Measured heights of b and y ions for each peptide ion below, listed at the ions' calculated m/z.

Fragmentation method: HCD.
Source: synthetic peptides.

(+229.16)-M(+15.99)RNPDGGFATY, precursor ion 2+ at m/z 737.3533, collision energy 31
182.081 (410) = y1 | 283.129 (749) = y2 | 354.166 (70) = y3 |
377.206 (40) = b1 | 430.218 (999) = b5 2+ | 458.729 (50) = b6 2+ |
487.240 (130) = b7 2+ | 533.307 (60) = b2 | 560.774 (509) = b8 2+ |
596.293 (829) = b9 2+ | 646.816 (869) = b10 2+ | 827.357 (210) = y8 |
859.429 (150) = b5 | 941.400 (40) = y9 | 973.472 (60) = b7 |
1097.501 (180) = y10 | 1120.541 (130) = b8 | 1191.578 (190) = b9 |
1292.625 (30) = b10

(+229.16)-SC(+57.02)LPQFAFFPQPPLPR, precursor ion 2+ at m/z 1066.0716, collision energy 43
175.119 (80) = y1 | 272.172 (160) = y2 | 317.202 (440) = b1 |
477.233 (999) = b2 | 482.309 (40) = y4 | 579.361 (310) = y5 |
590.317 (410) = b3 | 687.370 (40) = b4 | 804.473 (240) = y7 |
815.428 (180) = b5 | 951.541 (90) = y8 | 962.497 (90) = b6 |
1033.534 (110) = b7 | 1098.609 (60) = y9 | 1169.647 (70) = y10 |
1180.602 (40) = b8 | 1316.715 (40) = y11 | 1327.671 (20) = b9 |
1444.774 (20) = y12 | 1541.826 (100) = y13

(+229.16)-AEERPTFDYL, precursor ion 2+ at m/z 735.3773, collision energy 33
295.165 (40) = y2 | 301.207 (30) = b1 | 430.250 (70) = b2 |
457.251 (10) = b6 2+ | 530.785 (20) = b7 2+ | 559.292 (40) = b3 |
588.298 (999) = b8 2+ | 669.830 (90) = b9 2+ | 715.394 (30) = b4 |
755.361 (30) = y6 | 911.462 (20) = y7 | 1040.505 (40) = y8 |
1169.547 (20) = y9 | 1175.589 (10) = b8

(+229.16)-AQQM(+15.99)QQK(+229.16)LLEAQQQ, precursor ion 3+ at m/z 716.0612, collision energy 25
147.076 (230) = y1 | 275.135 (200) = y2 | 403.194 (50) = y3 |
429.266 (20) = b2 | 474.231 (80) = y4 | 557.324 (40) = b3 |
603.273 (40) = y5 | 659.371 (310) = b7 2+ | 704.360 (40) = b4 |
715.913 (999) = b8 2+ | 772.455 (559) = b9 2+ | 829.441 (20) = y7 |
832.418 (10) = b5 | 836.976 (559) = b10 2+ | 872.495 (390) = b11 2+ |
936.524 (569) = b12 2+ | 1000.554 (230) = b13 2+ | 1186.699 (20) = y8

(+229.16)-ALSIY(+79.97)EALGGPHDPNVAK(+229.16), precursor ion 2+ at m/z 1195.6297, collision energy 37
301.207 (200) = b1 | 376.276 (559) = y1 | 414.291 (250) = b2 |
447.313 (210) = y2 | 501.323 (230) = b3 | 546.381 (150) = y3 |
614.407 (120) = b4 | 660.424 (80) = y4 | 757.477 (999) = y5 |
857.437 (80) = b5 | 872.504 (80) = y6 | 986.480 (190) = b6 |
1057.517 (160) = b7 | 1106.616 (190) = y8 | 1163.637 (80) = y9 |
1170.601 (100) = b8 | 1220.658 (120) = y10 | 1227.622 (100) = b9 |
1633.782 (70) = b13

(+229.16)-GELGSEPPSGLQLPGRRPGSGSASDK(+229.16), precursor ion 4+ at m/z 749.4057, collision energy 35
287.192 (30) = b1 | 376.276 (250) = y1 | 416.234 (120) = b2 |
491.303 (20) = y2 | 500.941 (60) = y13 3+ | 517.769 (20) = y9 2+ |
529.318 (70) = b3 | 538.636 (20) = y14 3+ | 578.335 (30) = y3 |
581.322 (40) = y15 3+ | 586.340 (80) = b4 | 595.820 (30) = y10 2+ |
619.016 (10) = y16 3+ | 649.372 (40) = y4 | 654.364 (70) = b17 3+ |
667.034 (20) = y18 3+ | 673.372 (150) = b5 | 699.385 (30) = y19 3+ |
705.722 (20) = b19 3+ | 731.736 (999) = y20 3+ | 734.732 (10) = b20 3+ |
736.404 (20) = y5 | 750.908 (100) = y13 2+ | 774.750 (20) = y21 3+ |
782.750 (30) = b22 3+ | 793.425 (20) = y6 | 802.414 (879) = b6 |
807.450 (30) = y14 2+ | 822.768 (120) = y23 3+ | 860.463 (150) = y24 3+ |
871.479 (40) = y15 2+ | 873.782 (250) = b25 3+ | 899.467 (30) = b7 |
903.477 (40) = y25 3+ | 956.532 (40) = y17 2+ | 981.042 (30) = b17 2+ |
1034.532 (70) = y9 | 1048.574 (80) = y19 2+ | 1083.552 (20) = b9 |
1097.100 (50) = y20 2+ | 1140.573 (60) = b10 | 1233.649 (20) = y23 2+ |
1253.657 (30) = b11 | 1494.800 (20) = b13

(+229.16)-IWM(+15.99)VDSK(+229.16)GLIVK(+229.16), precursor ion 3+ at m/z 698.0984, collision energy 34
343.254 (340) = b1 | 376.276 (170) = y1 | 475.344 (130) = y2 |
529.334 (80) = b2 | 558.399 (50) = y6 2+ | 588.428 (90) = y3 |
601.915 (999) = y7 2+ | 659.429 (100) = y8 2+ | 667.881 (80) = b7 2+ |
696.391 (40) = b8 2+ | 708.963 (80) = y9 2+ | 752.934 (60) = b9 2+ |
758.534 (70) = y5 | 775.437 (10) = b4 | 782.481 (30) = y10 2+ |
809.476 (50) = b10 2+ | 875.521 (100) = y11 2+ | 890.464 (110) = b5

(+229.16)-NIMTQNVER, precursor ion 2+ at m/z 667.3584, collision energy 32
175.119 (999) = y1 | 304.162 (80) = y2 | 344.213 (549) = b1 |
403.230 (60) = y3 | 457.297 (370) = b2 | 517.273 (90) = y4 |
588.338 (490) = b3 | 645.331 (430) = y5 | 689.385 (260) = b4 |
746.379 (220) = y6 | 817.444 (310) = b5 | 877.420 (529) = y7 |
931.487 (529) = b6 | 990.504 (360) = y8 | 1030.555 (270) = b7 |
1159.598 (629) = b8

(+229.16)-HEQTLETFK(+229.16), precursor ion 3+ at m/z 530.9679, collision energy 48
184.118 (100) = b1 2+ | 248.639 (160) = b2 2+ | 262.176 (10) = y2 2+ |
312.669 (420) = b3 2+ | 363.193 (80) = b4 2+ | 367.229 (999) = b1 |
376.276 (699) = y1 | 496.272 (639) = b2 | 523.344 (330) = y2 |
624.330 (160) = b3 | 624.392 (100) = y3 | 725.378 (80) = b4 |
753.434 (90) = y4 | 866.518 (10) = y5

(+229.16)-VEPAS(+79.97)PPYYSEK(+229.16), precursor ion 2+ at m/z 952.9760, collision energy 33
329.239 (360) = b1 | 376.276 (220) = y1 | 458.281 (999) = b2 |
505.318 (80) = y2 | 508.269 (10) = y6 2+ | 555.334 (60) = b3 |
556.795 (90) = y7 2+ | 592.350 (170) = y3 | 626.371 (120) = b4 |
724.339 (20) = y10 2+ | 755.414 (100) = y4 | 918.477 (50) = y5 |
1015.530 (100) = y6 | 1112.583 (779) = y7 | 1447.671 (30) = y10

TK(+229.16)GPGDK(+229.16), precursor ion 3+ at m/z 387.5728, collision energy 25
258.671 (40) = b3 2+ | 307.197 (30) = b4 2+ | 323.192 (999) = y4 2+ |
335.708 (40) = b5 2+ | 351.703 (749) = y5 2+ | 376.276 (330) = y1 |
393.221 (30) = b6 2+ | 459.313 (789) = b2 | 491.303 (260) = y2 |
516.334 (450) = b3 | 530.332 (160) = y6 2+ | 548.324 (769) = y3 |
645.377 (80) = y4 | 702.398 (100) = y5

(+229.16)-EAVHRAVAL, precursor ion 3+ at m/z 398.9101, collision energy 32
132.102 (450) = y1 | 203.139 (140) = y2 | 333.706 (70) = y6 2+ |
359.213 (170) = b1 | 411.743 (539) = b5 2+ | 430.250 (440) = b2 |
447.261 (659) = b6 2+ | 496.796 (999) = b7 2+ | 529.318 (210) = b3 |
532.314 (609) = b8 2+ | 666.405 (150) = y6

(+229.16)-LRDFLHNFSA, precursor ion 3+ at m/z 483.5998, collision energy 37
177.087 (110) = y2 | 250.181 (10) = b2 2+ | 307.695 (120) = b3 2+ |
381.229 (90) = b4 2+ | 437.771 (450) = b5 2+ | 506.301 (999) = b6 2+ |
563.322 (490) = b7 2+ | 614.382 (30) = b3 | 636.856 (20) = b8 2+ |
761.451 (20) = b4 | 874.535 (80) = b5

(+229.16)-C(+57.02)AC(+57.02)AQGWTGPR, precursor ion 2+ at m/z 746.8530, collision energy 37
175.119 (999) = y1 | 272.172 (120) = y2 | 329.193 (100) = y3 |
390.201 (200) = b1 | 430.241 (60) = y4 | 461.238 (120) = b2 |
621.269 (220) = b3 | 673.342 (70) = y6 | 692.306 (170) = b4 |
801.400 (70) = y7 | 820.364 (280) = b5 | 872.437 (100) = y8 |
877.386 (230) = b6 | 1032.468 (150) = y9 | 1063.465 (100) = b7 |
1103.505 (230) = y10 | 1164.513 (110) = b8 | 1318.587 (120) = b10